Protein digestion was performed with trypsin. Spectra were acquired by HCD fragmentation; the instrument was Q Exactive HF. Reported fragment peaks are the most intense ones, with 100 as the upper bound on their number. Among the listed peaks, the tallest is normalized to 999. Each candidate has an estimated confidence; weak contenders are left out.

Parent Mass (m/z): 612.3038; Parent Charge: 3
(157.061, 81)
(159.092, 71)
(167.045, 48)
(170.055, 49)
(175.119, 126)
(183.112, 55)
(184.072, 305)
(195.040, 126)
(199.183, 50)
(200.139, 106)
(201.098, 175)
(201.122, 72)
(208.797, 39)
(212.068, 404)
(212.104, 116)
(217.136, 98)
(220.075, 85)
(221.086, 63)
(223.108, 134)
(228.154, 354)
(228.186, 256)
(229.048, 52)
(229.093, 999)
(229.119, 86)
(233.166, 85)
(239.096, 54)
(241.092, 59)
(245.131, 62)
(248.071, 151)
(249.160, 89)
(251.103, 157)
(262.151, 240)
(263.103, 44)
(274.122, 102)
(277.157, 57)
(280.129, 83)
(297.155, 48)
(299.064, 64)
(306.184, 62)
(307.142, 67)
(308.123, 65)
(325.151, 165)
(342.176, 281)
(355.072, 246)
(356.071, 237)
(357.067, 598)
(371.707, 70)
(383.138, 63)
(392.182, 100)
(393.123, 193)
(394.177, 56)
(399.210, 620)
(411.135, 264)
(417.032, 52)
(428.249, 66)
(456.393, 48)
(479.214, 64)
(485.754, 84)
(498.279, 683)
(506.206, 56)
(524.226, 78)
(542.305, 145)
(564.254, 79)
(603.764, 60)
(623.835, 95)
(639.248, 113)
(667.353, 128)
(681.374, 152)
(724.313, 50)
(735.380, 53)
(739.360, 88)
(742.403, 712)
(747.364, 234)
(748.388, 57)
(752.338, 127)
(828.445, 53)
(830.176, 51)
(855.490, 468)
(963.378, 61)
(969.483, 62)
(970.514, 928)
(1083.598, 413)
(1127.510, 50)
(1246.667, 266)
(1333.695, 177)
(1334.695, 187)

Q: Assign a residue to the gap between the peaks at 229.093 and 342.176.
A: The two peaks differ by 113.083; this matches leucine or isoleucine (L/I), residue mass 113.084.

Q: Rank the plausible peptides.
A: NNIC[Carbamidomethyl]SYLDLMLVHSR (firm)

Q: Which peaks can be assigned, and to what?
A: 175.119 is y1+, 201.098 is a2+, 201.122 is internal LD-CO, 212.068 is b2-NH3+, 217.136 is internal LM-CO, 220.075 is internal C[Carbamidomethyl]S-CO, 223.108 is internal SY-CO, 229.093 is b2+, 229.119 is internal LD, 245.131 is internal LM, 248.071 is internal C[Carbamidomethyl]S, 249.160 is internal YL-CO, 251.103 is internal SY, 262.151 is y2+, 274.122 is internal IC[Carbamidomethyl], 277.157 is internal YL, 306.184 is y5++, 325.151 is b3-NH3+, 342.176 is b3+, 371.707 is y6++, 392.182 is internal YLD, 393.123 is internal C[Carbamidomethyl]SY-H2O, 399.210 is y3+, 411.135 is internal C[Carbamidomethyl]SY, 428.249 is y7++, 479.214 is internal SYLD, 498.279 is y4+, 542.305 is y9++, 623.835 is y10++, 667.353 is y11++, 742.403 is y6+, 747.364 is y12++, 855.490 is y7+, 970.514 is y8+, 1083.598 is y9+, 1246.667 is y10+, 1333.695 is y11+, 1334.695 is y11+ M+1

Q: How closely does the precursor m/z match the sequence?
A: Theory gives m/z 612.3028; the error is then +1.6 ppm.

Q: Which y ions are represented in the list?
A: y1, y2, y3, y4, y5, y6, y7, y8, y9, y10, y11 and y12.

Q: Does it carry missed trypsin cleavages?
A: Zero.

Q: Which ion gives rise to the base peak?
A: What appears at m/z 229.093 is b2+, namely the first 2 residues (NN), charge 1+.